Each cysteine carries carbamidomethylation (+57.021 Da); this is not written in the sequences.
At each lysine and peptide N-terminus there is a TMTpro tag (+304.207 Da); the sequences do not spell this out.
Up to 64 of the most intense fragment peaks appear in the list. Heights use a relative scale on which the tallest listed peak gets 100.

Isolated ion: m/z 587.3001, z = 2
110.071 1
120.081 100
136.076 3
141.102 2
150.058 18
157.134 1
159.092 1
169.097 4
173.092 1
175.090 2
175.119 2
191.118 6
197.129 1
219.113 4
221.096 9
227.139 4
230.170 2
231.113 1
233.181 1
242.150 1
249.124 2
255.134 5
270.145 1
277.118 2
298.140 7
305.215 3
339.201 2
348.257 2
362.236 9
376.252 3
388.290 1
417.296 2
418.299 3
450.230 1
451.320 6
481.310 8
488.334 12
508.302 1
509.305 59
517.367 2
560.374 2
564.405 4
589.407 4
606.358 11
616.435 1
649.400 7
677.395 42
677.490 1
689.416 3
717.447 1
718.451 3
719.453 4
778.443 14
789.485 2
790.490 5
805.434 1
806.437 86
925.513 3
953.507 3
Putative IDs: {"GFPAEFAM": "99%"}
PTMs: only the fixed ones
Chemical formula: C49[13C]7H81N9[15N]2O14S
Share of listed intensity explained: 81%
Bonds covered: 7 of 7
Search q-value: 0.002
From protein: Casein kinase I isoform alpha (Csnk1a1, P97633)
Residues: 251-258
Organism: Rattus norvegicus
Termini: one end was not made by the enzyme
Peak identities: y1+ at 150.058, y2+ at 221.096, b1+ at 362.236, b2+ at 509.305, b3+ at 606.358, b4+ at 677.395, b5+ at 806.437, b6+ at 953.507, a2+ at 481.310, a4+ at 649.400, a5+ at 778.443, a6+ at 925.513, int(PA-CO) at 141.102, int(PA) at 169.097, int(FA-CO) at 191.118, int(FA) at 219.113, int(EF-CO) at 249.124, int(EF) at 277.118, int(PAE) at 298.140, F immonium at 120.081, cleaved tag at 305.215

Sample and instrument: The sample originates from Rattus norvegicus. Sample details: material: hippocampus; time: young adult (8 weeks old at start); tmt mix: ethanol gavage and water gavage rats; fraction: 2. Digestion protease: trypsin. The peptides were measured on Q Exactive HF.